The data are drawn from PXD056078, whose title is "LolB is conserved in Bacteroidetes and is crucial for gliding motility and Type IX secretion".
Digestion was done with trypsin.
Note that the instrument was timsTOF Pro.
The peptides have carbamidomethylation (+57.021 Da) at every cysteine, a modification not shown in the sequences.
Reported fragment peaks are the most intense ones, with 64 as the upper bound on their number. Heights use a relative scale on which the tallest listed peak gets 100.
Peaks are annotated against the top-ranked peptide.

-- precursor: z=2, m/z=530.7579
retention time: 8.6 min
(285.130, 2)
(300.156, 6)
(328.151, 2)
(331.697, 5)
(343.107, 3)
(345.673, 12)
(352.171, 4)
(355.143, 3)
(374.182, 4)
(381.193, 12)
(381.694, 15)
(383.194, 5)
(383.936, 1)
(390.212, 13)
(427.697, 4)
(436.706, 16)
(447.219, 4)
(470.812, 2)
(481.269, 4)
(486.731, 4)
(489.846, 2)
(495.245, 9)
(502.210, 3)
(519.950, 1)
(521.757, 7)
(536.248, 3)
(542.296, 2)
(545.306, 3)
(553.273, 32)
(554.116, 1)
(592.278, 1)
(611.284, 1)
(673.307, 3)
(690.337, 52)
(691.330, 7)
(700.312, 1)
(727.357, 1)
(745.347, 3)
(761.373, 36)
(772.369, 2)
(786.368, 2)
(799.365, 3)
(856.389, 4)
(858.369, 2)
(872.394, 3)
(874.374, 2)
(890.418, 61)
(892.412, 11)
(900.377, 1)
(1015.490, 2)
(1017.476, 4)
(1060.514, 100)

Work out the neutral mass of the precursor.
With 1.00728 as the proton mass, (m/z − 1.00728) × 2 = 1059.501 Da.

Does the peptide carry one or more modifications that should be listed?
None to report.

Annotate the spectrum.
| m/z | ion |
|---|---|
| 390.212 | y3 +QSR |
| 553.273 | y4 +Y |
| 690.337 | y5 +H |
| 345.673 | y5++ |
| 761.373 | y6 +A |
| 381.193 | y6++ |
| 890.418 | y7 +E |
| 495.245 | y8++ +V |
| 300.156 | b3 +AVE |
| 799.365 | b7 |
| 536.248 | y4-NH3 |
| 673.307 | y5-NH3 |
| 872.394 | y7-H2O |
| 436.706 | y7-H2O++ |
| 486.731 | y8-NH3++ |
| 521.757 | precursor-H2O++ |

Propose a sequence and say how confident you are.
1) AVEAHYQSR | fairly high, 90%

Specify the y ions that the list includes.
y3, y4, y5, y6, y7 and y8.